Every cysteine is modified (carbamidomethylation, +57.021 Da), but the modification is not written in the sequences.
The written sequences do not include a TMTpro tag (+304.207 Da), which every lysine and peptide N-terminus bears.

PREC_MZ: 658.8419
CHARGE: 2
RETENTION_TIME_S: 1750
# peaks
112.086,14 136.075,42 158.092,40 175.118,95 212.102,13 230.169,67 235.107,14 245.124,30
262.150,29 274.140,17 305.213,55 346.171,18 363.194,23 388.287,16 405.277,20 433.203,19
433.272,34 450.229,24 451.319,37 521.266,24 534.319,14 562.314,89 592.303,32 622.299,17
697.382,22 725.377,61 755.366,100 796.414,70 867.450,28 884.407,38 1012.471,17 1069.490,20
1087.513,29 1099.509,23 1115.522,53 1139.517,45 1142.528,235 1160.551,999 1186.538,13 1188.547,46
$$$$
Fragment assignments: 175.12 is y1, 262.15 is y2, 363.19 is y3, 450.23 is y4, 521.27 is y5, 592.30 is y6, 755.37 is y7, 884.41 is y8, 433.27 is b1, 562.31 is b2, 725.38 is b3, 796.41 is b4, 867.45 is b5, 158.09 is y1-NH3, 245.12 is y2-NH3, 346.17 is y3-NH3, 433.20 is y4-NH3, 405.28 is a1, 534.32 is a2, 697.38 is a3, 112.09 is immonium R-NH3, 136.08 is immonium Y, 305.21 is cleaved tag
Matches: {"QEYAASTSR": "firm"}
Mods: only the fixed ones
Bond coverage: 8 of 8
Protein: SLAIN motif-containing protein 2 (Slain2, Q8CI08)
Observed mass: 1315.669 Da

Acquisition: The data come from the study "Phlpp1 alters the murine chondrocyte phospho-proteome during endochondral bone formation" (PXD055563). Organism: Mus musculus. The sample: material: chondrocytes; extract: total protein (unenriched); fraction: 03. The protease used was trypsin. Tandem mass spectra were obtained on Orbitrap Fusion Lumos.